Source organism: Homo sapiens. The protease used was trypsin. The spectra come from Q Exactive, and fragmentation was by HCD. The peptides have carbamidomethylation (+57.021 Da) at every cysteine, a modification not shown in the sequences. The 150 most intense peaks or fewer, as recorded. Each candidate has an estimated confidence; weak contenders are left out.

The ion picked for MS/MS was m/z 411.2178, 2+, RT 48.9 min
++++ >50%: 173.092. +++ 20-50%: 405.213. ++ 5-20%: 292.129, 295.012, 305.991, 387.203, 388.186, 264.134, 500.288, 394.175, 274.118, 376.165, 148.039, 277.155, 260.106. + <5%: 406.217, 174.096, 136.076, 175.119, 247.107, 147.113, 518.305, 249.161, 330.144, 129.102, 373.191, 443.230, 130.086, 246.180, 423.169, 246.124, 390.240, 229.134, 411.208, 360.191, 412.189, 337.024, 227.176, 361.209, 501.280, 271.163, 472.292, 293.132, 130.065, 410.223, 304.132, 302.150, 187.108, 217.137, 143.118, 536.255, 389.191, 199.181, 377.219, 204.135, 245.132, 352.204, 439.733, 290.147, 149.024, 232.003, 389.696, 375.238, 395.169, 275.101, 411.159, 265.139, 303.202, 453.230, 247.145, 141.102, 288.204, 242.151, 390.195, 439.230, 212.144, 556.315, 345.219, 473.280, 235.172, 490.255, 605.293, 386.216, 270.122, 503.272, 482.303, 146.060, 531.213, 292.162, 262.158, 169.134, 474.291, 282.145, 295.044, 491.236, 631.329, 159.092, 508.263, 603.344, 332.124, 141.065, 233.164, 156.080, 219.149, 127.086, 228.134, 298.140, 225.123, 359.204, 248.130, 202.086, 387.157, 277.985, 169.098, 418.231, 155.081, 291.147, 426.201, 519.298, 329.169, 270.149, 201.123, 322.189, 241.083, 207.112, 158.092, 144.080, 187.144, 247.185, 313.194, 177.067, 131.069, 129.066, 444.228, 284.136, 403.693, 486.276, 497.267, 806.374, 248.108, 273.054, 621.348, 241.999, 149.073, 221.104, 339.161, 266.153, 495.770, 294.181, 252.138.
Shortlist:
1. QYLLMPG	0.85
Modifications: none
Molecular formula: C38H60N8O10S
Calculated monoisotopic mass: 820.4153 Da
Intensity explained: 58%
Bonds covered: 4 of 6
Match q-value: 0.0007
Species: Homo sapiens
Neutral mass: 820.421 Da
Termini: one end was not made by the enzyme
Residues whose order the peaks leave open: Q1-Y2, P6-G7
Matched peaks:
mz,ion
136.08,Y immonium
155.08,y2-H2O
173.09,y2
174.10,y2 isotope
199.18,internal LL-CO
217.14,internal LM-CO
227.18,internal LL
245.13,internal LM
249.16,internal YL-CO
264.13,a2
265.14,a2 isotope
274.12,b2-H2O
275.10,b2-NH3
277.16,internal YL
292.13,b2
293.13,b2 isotope
304.13,y3
377.22,a3
387.20,b3-H2O
388.19,b3-NH3
389.19,b3-NH3 isotope
390.20,b3-NH3 2nd isotope
390.24,internal YLL
405.21,b3
406.22,b3 isotope
500.29,b4-H2O
631.33,b5-H2O